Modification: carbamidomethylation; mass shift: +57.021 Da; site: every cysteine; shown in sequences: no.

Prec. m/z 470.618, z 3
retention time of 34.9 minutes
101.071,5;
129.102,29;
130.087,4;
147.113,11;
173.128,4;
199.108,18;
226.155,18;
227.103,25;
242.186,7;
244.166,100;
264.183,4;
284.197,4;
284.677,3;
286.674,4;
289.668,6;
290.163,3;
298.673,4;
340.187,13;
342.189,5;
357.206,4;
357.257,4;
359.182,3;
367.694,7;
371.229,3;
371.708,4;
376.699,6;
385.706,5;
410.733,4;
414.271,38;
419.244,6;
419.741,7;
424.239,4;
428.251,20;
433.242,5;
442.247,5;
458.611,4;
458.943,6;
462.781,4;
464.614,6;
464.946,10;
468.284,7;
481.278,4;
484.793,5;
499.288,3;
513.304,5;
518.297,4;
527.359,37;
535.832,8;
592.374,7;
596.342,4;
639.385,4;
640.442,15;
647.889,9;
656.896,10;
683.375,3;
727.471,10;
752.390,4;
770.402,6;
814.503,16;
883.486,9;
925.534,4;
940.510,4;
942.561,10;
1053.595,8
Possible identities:
- PELKQSSLLGLPK 99%
Elemental formula: C64H112N16O19
Monoisotopic mass: 1408.8290 Da
Intensity explained: 83%
Cleavages seen: 12 of 12
Order not shown by the fragments: none
Marked peaks:
y1 +K: 147.113
y2 +P: 244.166
y4 +GL: 414.271
y5 +L: 527.359
y5 2+: 264.183
y6 +L: 640.442
y7 +S: 727.471
y8 +S: 814.503
y9 +Q: 942.561
y10 2+ +K: 535.832
y11 2+ +L: 592.374
y12 2+ +E: 656.896
b2 +PE: 227.103
b3 +L: 340.187
b4 +K: 468.284
b5 +Q: 596.342
b5 2+: 298.673
b6 +S: 683.375
b6 2+: 342.189
b7 +S: 770.402
b7 2+: 385.706
b8 +L: 883.486
b8 2+: 442.247
b10 +LG: 1053.595
y1-H2O: 129.102
y1-NH3: 130.087
y2-H2O: 226.155
y9-NH3: 925.534
y9-H2O 2+: 462.781
y12-H2O 2+: 647.889
b5-H2O 2+: 289.668
b5-NH3 2+: 290.163
b7-H2O: 752.390
b7-H2O 2+: 376.699
b8-H2O 2+: 433.242
b10-H2O 2+: 518.297
a2: 199.108
precursor-H2O 3+: 464.614
precursor-NH3 3+: 464.946
LK internal: 242.186
LLG internal: 284.197
ELK internal: 371.229
ELKQ internal: 499.288
imm Q: 101.071

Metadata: Sample details: run type: standard; material: synthetic tryptic peptide pool. Mass spectrometer: Orbitrap Fusion ETD. Fragmentation method: HCD. Material: synthetic peptides.